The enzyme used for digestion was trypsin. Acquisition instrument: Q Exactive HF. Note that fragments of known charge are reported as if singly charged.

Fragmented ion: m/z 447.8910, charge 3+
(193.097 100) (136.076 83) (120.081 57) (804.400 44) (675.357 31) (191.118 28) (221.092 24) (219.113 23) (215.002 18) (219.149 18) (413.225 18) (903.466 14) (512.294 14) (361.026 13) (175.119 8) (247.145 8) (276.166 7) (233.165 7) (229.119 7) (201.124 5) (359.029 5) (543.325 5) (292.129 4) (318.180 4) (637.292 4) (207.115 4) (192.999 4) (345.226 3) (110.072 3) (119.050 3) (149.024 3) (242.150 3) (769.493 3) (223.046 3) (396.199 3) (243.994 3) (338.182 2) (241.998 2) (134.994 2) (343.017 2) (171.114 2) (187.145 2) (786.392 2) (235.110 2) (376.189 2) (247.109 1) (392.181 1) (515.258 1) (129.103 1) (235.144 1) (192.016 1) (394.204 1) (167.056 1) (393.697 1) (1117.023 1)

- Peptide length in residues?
  11 residues long.

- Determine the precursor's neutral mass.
  With 1.00728 as the proton mass, (m/z − 1.00728) × 3 = 1340.651 Da.

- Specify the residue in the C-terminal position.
  R = arginine.

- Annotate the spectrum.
  175.119 y1+ +R; 276.166 y2+ +T; 413.225 y3+ +H; 207.115 y3++; 512.294 y4+ +V; 675.357 y5+ +Y; 338.182 y5++; 804.400 y6+ +E; 903.466 y7+ +V; 221.092 b2+ +GY; 292.129 b3+ +A; 396.199 y3-NH3+; 786.392 y6-H2O+; 393.697 y6-H2O++; 193.097 a2+; 191.118 int. AF-CO; 201.124 int. VE-CO; 219.113 int. AF; 219.149 int. FV-CO; 229.119 int. VE; 235.110 int. YA; 247.145 int. FV; 318.180 int. AFV; 376.189 int. FVE; 392.181 int. VEY; 110.072 imm(H); 120.081 imm(F); 136.076 imm(Y)

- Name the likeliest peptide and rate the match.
  GYAFVEYVHTR - firm

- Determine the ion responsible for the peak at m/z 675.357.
  m/z 675.357 is identified as y5+, representing the last 5 residues (YVHTR), charge 1+.